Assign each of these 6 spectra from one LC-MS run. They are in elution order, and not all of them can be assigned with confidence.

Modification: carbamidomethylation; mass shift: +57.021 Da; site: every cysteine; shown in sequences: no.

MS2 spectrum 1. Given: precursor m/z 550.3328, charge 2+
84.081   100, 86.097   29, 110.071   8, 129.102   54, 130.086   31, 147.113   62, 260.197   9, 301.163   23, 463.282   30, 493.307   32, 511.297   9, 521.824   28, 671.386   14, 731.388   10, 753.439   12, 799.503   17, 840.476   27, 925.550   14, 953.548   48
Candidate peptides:
  SGRPLK(+114.04)SLK [highly likely]
Fragment assignments: 84.081 immonium K-17, 86.097 immonium L/I, 129.102 y1-18, 130.086 y1-17, 147.113 y1, 260.197 y2, 301.163 b3, 511.297 b5, 753.439 b6, 799.503 y6, 840.476 b7, 953.548 b8

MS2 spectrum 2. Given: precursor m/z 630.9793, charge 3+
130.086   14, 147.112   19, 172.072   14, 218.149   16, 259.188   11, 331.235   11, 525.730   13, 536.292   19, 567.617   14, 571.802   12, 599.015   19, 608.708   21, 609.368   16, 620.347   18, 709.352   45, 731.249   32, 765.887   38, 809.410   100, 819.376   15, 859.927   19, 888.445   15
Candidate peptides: no reliable match

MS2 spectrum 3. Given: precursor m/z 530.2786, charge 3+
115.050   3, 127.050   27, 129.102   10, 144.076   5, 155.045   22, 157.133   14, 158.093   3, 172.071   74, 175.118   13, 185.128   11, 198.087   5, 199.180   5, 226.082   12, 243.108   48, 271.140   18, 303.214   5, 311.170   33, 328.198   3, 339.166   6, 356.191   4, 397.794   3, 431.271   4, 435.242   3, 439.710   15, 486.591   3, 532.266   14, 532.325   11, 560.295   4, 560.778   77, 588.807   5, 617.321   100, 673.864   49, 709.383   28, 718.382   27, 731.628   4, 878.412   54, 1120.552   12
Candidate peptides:
  NGATHYWTLEKLR [about even]
Fragment assignments: 144.076 a2, 155.045 b2-17, 158.093 y1-17, 172.071 b2, 175.118 y1, 226.082 b3-17, 243.108 b3, 673.864 y10(2+), 709.383 y11(2+)

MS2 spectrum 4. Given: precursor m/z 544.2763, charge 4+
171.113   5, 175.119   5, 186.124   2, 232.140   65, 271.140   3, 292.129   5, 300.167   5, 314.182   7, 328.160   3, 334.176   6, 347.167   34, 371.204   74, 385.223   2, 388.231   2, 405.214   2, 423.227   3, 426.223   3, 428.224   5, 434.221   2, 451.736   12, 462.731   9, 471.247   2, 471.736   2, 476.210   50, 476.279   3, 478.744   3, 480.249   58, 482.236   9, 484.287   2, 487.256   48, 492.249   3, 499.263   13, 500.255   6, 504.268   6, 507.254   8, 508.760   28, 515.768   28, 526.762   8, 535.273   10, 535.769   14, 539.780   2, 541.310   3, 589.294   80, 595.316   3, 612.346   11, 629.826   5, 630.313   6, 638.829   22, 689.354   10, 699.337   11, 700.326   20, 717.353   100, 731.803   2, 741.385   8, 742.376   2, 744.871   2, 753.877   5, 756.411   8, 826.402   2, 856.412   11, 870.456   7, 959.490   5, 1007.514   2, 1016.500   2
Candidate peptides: not identified

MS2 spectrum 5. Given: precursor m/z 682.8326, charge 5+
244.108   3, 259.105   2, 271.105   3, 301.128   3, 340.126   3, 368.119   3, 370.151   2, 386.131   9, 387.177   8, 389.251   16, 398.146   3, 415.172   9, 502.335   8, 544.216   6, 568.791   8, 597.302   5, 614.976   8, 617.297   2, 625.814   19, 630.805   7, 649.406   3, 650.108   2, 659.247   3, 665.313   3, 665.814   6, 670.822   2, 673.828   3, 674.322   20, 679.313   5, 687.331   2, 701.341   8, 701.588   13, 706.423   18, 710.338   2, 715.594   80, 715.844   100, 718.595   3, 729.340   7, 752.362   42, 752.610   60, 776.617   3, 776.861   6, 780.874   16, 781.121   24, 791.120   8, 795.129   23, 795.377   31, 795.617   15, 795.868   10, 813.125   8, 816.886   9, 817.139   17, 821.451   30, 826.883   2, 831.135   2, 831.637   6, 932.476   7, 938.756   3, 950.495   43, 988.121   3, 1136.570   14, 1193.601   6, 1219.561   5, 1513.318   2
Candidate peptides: unknown

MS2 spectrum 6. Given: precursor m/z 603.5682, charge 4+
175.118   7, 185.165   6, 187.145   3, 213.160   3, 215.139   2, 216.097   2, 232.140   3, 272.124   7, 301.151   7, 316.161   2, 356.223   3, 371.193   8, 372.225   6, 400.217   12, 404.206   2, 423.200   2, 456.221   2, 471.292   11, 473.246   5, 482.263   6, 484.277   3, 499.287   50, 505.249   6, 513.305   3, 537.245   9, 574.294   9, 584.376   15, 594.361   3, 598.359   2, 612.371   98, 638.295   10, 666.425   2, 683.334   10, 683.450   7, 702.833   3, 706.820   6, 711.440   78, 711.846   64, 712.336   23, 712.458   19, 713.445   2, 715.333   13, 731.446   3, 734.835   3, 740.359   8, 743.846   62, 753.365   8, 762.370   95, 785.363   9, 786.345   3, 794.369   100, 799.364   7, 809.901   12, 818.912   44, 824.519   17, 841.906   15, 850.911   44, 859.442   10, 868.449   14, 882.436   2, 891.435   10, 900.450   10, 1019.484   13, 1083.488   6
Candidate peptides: no confident match

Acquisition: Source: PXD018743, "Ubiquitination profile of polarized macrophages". The sample was prepared from Mus musculus. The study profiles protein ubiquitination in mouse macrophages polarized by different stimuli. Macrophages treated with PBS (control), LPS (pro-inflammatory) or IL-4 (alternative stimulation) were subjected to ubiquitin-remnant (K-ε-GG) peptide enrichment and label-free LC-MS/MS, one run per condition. Urea lysis, DTT reduction, iodoacetamide alkylation, trypsin digestion, C18 desalting, K-ε-GG antibody enrichment (PTMScan); nanoLC on 30 cm C18 column, Q Exactive Plus data-dependent top 10, positive mode. Proteins were proteolysed with trypsin. MS/MS fragmentation: HCD.